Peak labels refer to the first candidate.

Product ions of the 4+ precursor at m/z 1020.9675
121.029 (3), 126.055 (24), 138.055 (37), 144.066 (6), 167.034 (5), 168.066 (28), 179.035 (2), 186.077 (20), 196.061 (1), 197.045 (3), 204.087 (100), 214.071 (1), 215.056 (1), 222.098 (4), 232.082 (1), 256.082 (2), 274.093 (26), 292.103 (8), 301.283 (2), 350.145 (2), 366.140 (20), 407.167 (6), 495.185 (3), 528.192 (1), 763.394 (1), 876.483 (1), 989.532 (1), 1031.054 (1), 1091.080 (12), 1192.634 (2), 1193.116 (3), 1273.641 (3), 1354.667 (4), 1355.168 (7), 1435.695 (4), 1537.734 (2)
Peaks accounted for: none made
Match: unknown
Precursor neutral mass: 4079.841 Da

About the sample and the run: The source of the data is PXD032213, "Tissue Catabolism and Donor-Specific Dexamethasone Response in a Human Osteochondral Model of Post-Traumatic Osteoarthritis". The sample was sourced from Homo sapiens. Sample conditions: material: articular cartilage; clinical group: normal (Collins grade 0-1); treatment: no treatment; time: 21 days culture; medium: low-glucose phenol red-free DMEM. The digest was prepared with trypsin. Data were collected with HCD fragmentation on Q Exactive HF-X.